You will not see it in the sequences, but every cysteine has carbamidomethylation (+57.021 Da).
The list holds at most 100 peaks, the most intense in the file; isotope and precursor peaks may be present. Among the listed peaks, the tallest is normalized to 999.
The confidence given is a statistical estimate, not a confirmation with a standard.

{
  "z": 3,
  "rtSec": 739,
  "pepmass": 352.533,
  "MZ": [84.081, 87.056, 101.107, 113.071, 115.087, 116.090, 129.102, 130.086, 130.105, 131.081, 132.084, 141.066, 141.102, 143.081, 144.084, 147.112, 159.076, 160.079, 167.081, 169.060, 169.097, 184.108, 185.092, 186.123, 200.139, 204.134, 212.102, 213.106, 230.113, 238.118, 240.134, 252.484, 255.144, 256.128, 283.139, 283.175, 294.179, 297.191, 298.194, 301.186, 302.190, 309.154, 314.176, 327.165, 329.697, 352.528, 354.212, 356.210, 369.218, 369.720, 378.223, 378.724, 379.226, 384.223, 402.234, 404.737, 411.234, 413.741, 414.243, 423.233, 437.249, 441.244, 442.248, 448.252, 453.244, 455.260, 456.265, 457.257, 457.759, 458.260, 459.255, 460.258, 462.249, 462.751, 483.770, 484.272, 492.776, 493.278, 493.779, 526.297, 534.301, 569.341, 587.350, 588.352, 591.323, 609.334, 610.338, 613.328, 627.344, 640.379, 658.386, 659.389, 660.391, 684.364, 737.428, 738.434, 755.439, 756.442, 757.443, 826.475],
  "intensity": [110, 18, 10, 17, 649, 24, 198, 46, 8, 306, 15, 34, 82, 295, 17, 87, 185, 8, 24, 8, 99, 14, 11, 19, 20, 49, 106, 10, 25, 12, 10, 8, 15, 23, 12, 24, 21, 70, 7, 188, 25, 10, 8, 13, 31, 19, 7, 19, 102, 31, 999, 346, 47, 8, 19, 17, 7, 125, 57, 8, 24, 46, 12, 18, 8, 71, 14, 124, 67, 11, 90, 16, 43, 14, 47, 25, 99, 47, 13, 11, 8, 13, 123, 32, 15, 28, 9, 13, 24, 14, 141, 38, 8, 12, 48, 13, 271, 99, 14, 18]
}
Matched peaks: imm. K-NH3 = 84.081, imm. K = 101.107, a2 = 115.087, a2 iso1 = 116.090, y1-H2O = 129.102, y1-NH3 = 130.086, y1-H2O iso1 = 130.105, internal-AS-CO = 131.081, internal-AS-CO iso1 = 132.084, internal-AS-H2O = 141.066, internal-AP-CO = 141.102, b2 = 143.081, b2 iso1 = 144.084, y1 = 147.112, internal-AS = 159.076, internal-AS iso1 = 160.079, internal-AP = 169.097, y2-H2O = 186.123, internal-AK = 200.139, y2 = 204.134, b3-H2O = 212.102, b3-H2O iso1 = 213.106, b3 = 230.113, internal-SAP-H2O = 238.118, internal-APA = 240.134, internal-SAP = 256.128, b4-H2O = 283.139, y3-H2O = 283.175, y6++ = 294.179, internal-PAK = 297.191, internal-PAK iso1 = 298.194, y3 = 301.186, y3 iso1 = 302.190, internal-ASAP = 327.165, y7++ = 329.697, internal-PAKG = 354.212, y8-H2O++ = 369.218, y8-H2O++ iso1 = 369.720, y8++ = 378.223, y8++ iso1 = 378.724, y8++ iso2 = 379.226, y4-H2O = 384.223, y4 = 402.234, y9-H2O++ = 404.737, y9++ = 413.741, y9++ iso1 = 414.243, y5-H2O = 441.244, y5-H2O iso1 = 442.248, y10-H2O++ = 448.252, internal-PAKGT = 455.260, internal-PAKGT iso1 = 456.265, y10++ = 457.257, y10++ iso1 = 457.759, y10++ iso2 = 458.260, y5 = 459.255, y5 iso1 = 460.258, y11-H2O++ = 483.770, y11-H2O++ iso1 = 484.272, y11++ = 492.776, y11++ iso1 = 493.278, y11++ iso2 = 493.779, y6-H2O = 569.341, y6 = 587.350, y6 iso1 = 588.352, y7-H2O = 640.379, y7 = 658.386, y7 iso1 = 659.389, y7 iso2 = 660.391, y8-H2O = 737.428, y8-H2O iso1 = 738.434, y8 = 755.439, y8 iso1 = 756.442, y8 iso2 = 757.443, y9 = 826.475
Candidate sequences:
  AASAPAKGTPGK: secure
Modifications: none
Calculated mass: 1054.5771 Da
Intensity explained: 94%
From protein: Treacle protein (TCOF1, Q13428)
Organism: Homo sapiens
Observed mass: 1054.577 Da
Order taken from the database: none

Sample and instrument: Source species: Homo sapiens. Sample conditions: strain: HEK293T; material: cells. Peptides were produced with trypsin as the protease. The experiment used HCD for fragmentation.